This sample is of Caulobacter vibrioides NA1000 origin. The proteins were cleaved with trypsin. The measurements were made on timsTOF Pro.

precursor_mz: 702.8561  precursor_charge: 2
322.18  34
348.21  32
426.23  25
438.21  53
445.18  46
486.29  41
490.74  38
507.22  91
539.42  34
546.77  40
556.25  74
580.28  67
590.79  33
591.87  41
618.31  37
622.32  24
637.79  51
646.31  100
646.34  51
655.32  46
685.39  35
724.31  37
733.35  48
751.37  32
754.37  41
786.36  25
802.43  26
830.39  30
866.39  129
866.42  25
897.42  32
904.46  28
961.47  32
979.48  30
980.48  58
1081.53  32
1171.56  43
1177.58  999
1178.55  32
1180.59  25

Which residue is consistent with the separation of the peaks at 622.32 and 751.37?
Subtraction gives 129.05, which matches the residue mass of glutamate (E) (129.04).

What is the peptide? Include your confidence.
LNPTLDEMKESK
Estimated probability: 99%
Alternative assignments: none

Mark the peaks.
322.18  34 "unknown"
348.21  32 "unknown"
426.23  25 "b4"
438.21  53 "unknown"
445.18  46 "unknown"
486.29  41 "unknown"
490.74  38 "unknown"
507.22  91 "unknown"
539.42  34 "unknown"
546.77  40 "unknown"
556.25  74 "unknown"
580.28  67 "y10-H2O^2"
590.79  33 "unknown"
591.87  41 "unknown"
618.31  37 "unknown"
622.32  24 "y5"
637.79  51 "y11-NH3^2"
646.31  100 "y11^2"
646.34  51 "unknown"
655.32  46 "unknown"
685.39  35 "unknown"
724.31  37 "unknown"
733.35  48 "y6-H2O"
751.37  32 "y6"
754.37  41 "unknown"
786.36  25 "unknown"
802.43  26 "unknown"
830.39  30 "unknown"
866.39  129 "y7"
866.42  25 "unknown"
897.42  32 "b8-NH3"
904.46  28 "unknown"
961.47  32 "y8-H2O"
979.48  30 "y8"
980.48  58 "unknown"
1081.53  32 "unknown"
1171.56  43 "b10"
1177.58  999 "y10"
1178.55  32 "unknown"
1180.59  25 "unknown"

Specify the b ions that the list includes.
b4 and b10.

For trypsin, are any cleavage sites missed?
Yes, 1; the enzyme did not cut after K9.